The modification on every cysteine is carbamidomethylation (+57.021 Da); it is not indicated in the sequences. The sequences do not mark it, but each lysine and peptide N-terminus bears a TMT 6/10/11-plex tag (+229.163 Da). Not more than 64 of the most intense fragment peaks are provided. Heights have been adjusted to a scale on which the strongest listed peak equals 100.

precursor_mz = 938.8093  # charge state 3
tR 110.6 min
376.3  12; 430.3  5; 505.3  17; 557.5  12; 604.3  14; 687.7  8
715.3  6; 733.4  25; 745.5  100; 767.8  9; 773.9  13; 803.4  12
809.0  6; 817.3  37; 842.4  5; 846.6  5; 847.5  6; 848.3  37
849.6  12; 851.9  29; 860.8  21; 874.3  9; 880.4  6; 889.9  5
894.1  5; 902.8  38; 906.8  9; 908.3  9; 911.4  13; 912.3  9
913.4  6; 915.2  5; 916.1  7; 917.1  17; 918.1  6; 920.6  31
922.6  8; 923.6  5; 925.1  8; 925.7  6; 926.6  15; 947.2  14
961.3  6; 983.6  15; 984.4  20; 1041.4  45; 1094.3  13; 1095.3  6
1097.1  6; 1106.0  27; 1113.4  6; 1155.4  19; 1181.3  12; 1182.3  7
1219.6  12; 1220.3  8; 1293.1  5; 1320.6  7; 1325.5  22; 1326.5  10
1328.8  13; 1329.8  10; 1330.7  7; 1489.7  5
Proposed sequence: KYSFECTDGSSFVDEVEK (0.99)
Calculated mass: 2813.4038 Da | Error: +0.8 ppm | From protein: Slit homolog 2 protein (SLIT2, O94813) | Residues: 1501-1518 | Neutral mass: 2813.406 Da
Fragment annotation:
376.3  12 (y1); 430.3  5 (?); 505.3  17 (y2); 557.5  12 (b5 2+); 604.3  14 (y3); 687.7  8 (b7 2+)
715.3  6 (y4-H2O); 733.4  25 (y4 or b2-NH3); 745.5  100 (b8 2+); 767.8  9 (?); 773.9  13 (b9 2+); 803.4  12 (?)
809.0  6 (?); 817.3  37 (b10 2+); 842.4  5 (y13-H2O 2+); 846.6  5 (?); 847.5  6 (?); 848.3  37 (y5)
849.6  12 (?); 851.9  29 (b11-H2O 2+ or y13 2+); 860.8  21 (b11 2+); 874.3  9 (?); 880.4  6 (?); 889.9  5 (?)
894.1  5 (?); 902.8  38 (?); 906.8  9 (y14-H2O 2+); 908.3  9 (?); 911.4  13 (?); 912.3  9 (?)
913.4  6 (?); 915.2  5 (?); 916.1  7 (y14 2+); 917.1  17 (?); 918.1  6 (?); 920.6  31 (?)
922.6  8 (?); 923.6  5 (?); 925.1  8 (?); 925.7  6 (?); 926.6  15 (?); 947.2  14 (y6)
961.3  6 (?); 983.6  15 (?); 984.4  20 (b4); 1041.4  45 (b14 2+); 1094.3  13 (y7); 1095.3  6 (y7 iso1)
1097.1  6 (?); 1106.0  27 (b15 2+); 1113.4  6 (b5); 1155.4  19 (b16 2+); 1181.3  12 (y8); 1182.3  7 (y8 iso1)
1219.6  12 (?); 1220.3  8 (b17 2+); 1293.1  5 (?); 1320.6  7 (?); 1325.5  22 (y10); 1326.5  10 (y10 iso1)
1328.8  13 (?); 1329.8  10 (?); 1330.7  7 (?); 1489.7  5 (b8)

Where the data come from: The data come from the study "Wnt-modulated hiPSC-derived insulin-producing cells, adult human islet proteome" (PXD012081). Origin (species): Homo sapiens. Experimental condition: run type: fraction series; material: hiPSC-derived pancreatic endocrine cells and adult pancreatic islets (mixed in TMT pool); extract: basic pH reversed-phase peptide fraction. Proteolysis was carried out with trypsin. Mass spectrometer: Orbitrap Fusion. Fragmentation method: CID. MS2 resolution: low (0.5 m/z tolerance).